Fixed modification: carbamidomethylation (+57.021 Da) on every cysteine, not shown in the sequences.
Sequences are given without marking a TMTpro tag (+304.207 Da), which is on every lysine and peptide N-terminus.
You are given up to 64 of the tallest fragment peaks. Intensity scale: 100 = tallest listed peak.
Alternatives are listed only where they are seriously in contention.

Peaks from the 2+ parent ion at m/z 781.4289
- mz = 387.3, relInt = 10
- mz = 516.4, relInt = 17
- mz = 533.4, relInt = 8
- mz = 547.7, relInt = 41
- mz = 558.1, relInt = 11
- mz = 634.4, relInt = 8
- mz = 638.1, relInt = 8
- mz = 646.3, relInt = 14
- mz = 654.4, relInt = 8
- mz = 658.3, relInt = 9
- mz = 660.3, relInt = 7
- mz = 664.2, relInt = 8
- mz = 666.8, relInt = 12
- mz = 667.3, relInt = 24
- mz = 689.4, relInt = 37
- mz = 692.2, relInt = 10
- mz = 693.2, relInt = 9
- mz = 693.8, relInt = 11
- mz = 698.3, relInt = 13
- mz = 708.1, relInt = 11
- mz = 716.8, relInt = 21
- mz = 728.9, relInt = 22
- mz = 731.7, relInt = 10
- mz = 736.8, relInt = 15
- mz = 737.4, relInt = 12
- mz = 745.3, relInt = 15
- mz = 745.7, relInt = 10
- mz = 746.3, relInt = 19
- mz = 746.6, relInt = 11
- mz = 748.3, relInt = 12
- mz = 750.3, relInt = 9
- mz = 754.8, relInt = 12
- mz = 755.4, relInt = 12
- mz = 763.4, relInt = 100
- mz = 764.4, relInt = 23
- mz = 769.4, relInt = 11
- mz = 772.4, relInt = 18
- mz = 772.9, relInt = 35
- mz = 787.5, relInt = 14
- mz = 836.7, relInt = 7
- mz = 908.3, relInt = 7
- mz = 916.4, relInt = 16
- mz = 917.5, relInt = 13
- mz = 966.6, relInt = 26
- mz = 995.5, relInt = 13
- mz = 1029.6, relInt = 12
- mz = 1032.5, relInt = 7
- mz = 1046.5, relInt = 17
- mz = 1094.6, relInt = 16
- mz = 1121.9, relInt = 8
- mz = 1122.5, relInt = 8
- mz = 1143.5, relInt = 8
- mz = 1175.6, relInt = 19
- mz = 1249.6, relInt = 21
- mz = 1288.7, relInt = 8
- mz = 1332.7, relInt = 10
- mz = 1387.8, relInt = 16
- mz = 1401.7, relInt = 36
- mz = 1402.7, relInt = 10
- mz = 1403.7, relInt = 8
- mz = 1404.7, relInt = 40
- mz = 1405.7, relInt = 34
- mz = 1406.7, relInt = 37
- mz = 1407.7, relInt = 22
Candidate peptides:
  NNLEAAEEIVR, probability 0.99
Formula: C60[13C]7H113N17[15N]2O23; Error: +0.0 ppm; Cleavages seen: 8 of 10; Precursor neutral mass: 1560.843 Da; Residues whose order the peaks leave open: A5-E7
Explained peaks:
ion	m/z
y3	387.3
y4	516.4
b2	533.4
b3	646.3
y7-H2O	769.4
parent-H2O++	772.9
y7	787.5
y8	916.4
y9	1029.6
b7	1046.5
y10	1143.5
b8	1175.6
b9	1288.7
b10	1387.8

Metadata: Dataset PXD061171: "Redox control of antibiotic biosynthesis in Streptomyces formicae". The sample material stems from Streptomyces formicae. Experimental condition: material: whole-cell biomass; medium: SFM agar; time: 5 days growth. The protease here was trypsin. Spectra from Orbitrap Eclipse, fragmentation method CID. The fragment scans are low resolution (about ±0.5 m/z).